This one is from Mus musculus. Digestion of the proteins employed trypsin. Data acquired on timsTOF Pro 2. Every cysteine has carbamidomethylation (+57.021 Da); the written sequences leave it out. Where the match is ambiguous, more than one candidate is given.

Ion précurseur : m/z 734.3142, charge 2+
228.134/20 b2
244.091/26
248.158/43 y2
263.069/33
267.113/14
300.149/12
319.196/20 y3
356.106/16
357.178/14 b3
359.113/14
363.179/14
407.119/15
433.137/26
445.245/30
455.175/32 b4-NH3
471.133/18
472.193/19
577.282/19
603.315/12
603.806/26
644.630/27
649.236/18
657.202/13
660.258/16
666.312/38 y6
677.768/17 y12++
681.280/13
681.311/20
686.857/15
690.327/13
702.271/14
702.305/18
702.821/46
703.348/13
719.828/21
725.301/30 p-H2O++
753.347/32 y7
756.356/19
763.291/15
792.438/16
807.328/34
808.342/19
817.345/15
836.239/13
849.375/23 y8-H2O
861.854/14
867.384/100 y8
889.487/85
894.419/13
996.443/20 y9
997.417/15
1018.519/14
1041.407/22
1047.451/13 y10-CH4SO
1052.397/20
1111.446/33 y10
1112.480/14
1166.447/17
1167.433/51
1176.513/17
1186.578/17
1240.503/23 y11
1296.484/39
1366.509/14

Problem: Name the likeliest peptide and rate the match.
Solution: LNEDENSAEM(ox)ATK
ID confidence: 99%